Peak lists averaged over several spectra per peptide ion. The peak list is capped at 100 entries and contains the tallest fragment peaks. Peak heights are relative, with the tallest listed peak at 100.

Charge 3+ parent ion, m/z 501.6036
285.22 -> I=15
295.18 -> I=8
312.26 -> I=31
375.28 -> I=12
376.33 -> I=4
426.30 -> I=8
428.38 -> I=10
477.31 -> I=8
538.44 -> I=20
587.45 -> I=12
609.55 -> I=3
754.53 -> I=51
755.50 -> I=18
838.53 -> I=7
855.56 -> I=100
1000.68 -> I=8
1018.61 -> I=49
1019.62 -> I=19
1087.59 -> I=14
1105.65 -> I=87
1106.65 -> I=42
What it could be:
1) LGGGISYTESLLHR [near certain, 99%]
PTMs: none | Formula: C66H107N19O21 | Intensity explained: 97% | Backbone bonds with an ion: 8 of 13
Peak identities: b4 285.22 | y2-NH3 295.18 | y2 312.26 | b8(2+) 375.28 | y11(3+) 426.30 | y7(2+) 428.38 | y4 538.44 | b12-H2O(2+) 587.45 | y6 754.53 | y6+i 755.50 | y7-NH3 838.53 | y7 855.56 | y8-H2O 1000.68 | y8 1018.61 | y8+i 1019.62 | y9-H2O 1087.59 | y9 1105.65 | y9+i 1106.65

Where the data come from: The sample derives from Zea mays. Fragmentation by HCD. Fragments were measured at unit resolution, so match them within 0.5 m/z.